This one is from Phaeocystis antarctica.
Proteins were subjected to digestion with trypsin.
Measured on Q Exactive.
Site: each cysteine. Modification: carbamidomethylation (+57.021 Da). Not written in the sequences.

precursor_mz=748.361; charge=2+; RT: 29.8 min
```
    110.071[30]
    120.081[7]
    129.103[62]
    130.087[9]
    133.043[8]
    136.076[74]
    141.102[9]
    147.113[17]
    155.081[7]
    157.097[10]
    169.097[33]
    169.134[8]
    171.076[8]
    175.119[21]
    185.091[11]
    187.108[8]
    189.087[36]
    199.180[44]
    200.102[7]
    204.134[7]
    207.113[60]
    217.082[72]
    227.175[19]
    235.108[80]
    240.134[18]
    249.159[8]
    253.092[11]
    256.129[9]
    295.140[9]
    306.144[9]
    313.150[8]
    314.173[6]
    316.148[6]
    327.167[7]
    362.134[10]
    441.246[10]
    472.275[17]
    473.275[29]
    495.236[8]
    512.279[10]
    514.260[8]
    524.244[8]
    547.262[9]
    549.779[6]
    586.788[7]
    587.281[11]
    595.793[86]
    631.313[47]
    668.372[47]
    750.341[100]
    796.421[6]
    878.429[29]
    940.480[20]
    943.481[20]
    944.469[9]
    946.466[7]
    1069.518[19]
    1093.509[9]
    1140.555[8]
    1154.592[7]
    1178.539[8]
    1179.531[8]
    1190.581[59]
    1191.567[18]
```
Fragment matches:
136.076 → imm(Y)
141.102 → internal-AP-CO
157.097 → internal-PS-CO
169.097 → internal-AP
185.091 → internal-PS
207.113 → a2+
235.108 → b2+
256.129 → internal-APS
295.140 → internal-PSQ-H2O
306.144 → b3+
313.150 → internal-PSQ
441.246 → internal-PSQK
495.236 → y8-NH3++
524.244 → y4+
547.262 → y9++
586.788 → y10-H2O++
587.281 → y10-NH3++
595.793 → y10++
631.313 → y11++
750.341 → y6+
878.429 → y7+
1093.509 → y9+
1190.581 → y10+
Best candidate: AYAPSQKPEGERY (prob. 0.99)
Formula: C66H98N18O22; Calculated mass: 1494.7103 Da; Explained intensity: 50%; Backbone bonds with an ion: 6 of 12; Source protein: Multifunctional fusion protein (rbcS, G9FID9); Location: 127-139; Peptide ends: one end was not made by the enzyme